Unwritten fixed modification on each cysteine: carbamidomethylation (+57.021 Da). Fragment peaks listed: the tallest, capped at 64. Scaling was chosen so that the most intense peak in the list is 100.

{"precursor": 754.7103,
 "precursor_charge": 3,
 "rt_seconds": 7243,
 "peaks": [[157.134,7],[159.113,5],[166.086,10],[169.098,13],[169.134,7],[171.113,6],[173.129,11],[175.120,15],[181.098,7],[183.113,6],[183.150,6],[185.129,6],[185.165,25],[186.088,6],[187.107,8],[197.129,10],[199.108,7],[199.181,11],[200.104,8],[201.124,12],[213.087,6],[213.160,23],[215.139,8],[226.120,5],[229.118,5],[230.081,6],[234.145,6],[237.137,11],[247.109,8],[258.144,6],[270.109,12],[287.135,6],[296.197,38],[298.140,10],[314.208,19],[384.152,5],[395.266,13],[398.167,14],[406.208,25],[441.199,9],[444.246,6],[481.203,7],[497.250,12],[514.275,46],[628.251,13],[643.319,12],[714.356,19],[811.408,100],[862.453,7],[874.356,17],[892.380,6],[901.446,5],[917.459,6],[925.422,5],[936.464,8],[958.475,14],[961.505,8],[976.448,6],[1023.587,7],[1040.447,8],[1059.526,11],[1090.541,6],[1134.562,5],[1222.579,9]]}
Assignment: VLTVPGDQTEYTFPAEPNQR [0.99]
Mods: none
Monoisotopic mass: 2261.0964 Da
Error: +5.6 ppm
Share of listed intensity explained: 64%
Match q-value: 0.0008
Organism: Caenorhabditis elegans
Order taken from the database: V1-L2, P5-E10, P17-Q19
Assignments:
y1 175.120
y4 514.275
y5 643.319
y6 714.356
y7 811.408
y7^2+ 406.208
y8 958.475
y9 1059.526
y10 1222.579
y16^2+ 925.422
b2 213.160
b3 314.208
y4-NH3 497.250
b3-H2O 296.197
b4-H2O 395.266
a2 185.165
int PA 169.098
int VP-CO 169.134
int TV-CO 173.129
int TV-H2O 183.113
int VP 197.129
int TV 201.124
int LT 215.139
int PGD 270.109
int PAE 298.140
int PGDQ 398.167

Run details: The study covers Caenorhabditis elegans and Homo sapiens. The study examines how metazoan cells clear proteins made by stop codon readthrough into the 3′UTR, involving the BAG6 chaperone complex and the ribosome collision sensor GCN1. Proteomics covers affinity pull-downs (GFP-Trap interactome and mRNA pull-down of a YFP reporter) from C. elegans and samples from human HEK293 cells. Proteins were proteolysed with trypsin. These are HCD spectra acquired on Q Exactive HF.